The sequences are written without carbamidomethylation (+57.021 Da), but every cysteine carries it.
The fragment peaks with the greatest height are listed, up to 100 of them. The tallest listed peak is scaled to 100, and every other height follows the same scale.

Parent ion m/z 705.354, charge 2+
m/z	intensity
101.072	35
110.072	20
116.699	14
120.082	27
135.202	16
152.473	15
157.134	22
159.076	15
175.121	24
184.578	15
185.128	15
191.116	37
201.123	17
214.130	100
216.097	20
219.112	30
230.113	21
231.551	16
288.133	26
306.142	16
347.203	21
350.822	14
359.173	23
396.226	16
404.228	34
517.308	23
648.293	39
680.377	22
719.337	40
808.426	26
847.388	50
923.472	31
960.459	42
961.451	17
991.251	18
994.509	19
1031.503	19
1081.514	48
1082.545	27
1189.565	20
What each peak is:
- 101.07: immonium Q
- 175.12: y1
- 201.12: b2
- 230.11: internal SAA
- 404.23: y4
- 517.31: y5
- 680.38: y6
- 808.43: y7
- 923.47: y8
- 994.51: y9
- 1081.51: y10
Suggested sequence: LSQSADQYLSAAR (0.99)
Explained intensity: 29%; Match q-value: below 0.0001; From protein: Mce family lipoprotein LprK (lprK, A0A2I7W2S2); Protein positions: 261-273; Order not shown by the fragments: L1-S2, S10-A12

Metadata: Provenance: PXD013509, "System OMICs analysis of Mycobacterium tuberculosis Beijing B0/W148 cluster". The biological source of the sample is Mycobacterium tuberculosis. Experimental condition: material: cells; medium: Middlebrook 7H9 with OADC; extract: whole-cell lysate, in-gel trypsin digest. The protease used was trypsin. For these measurements the instrument was Q Exactive.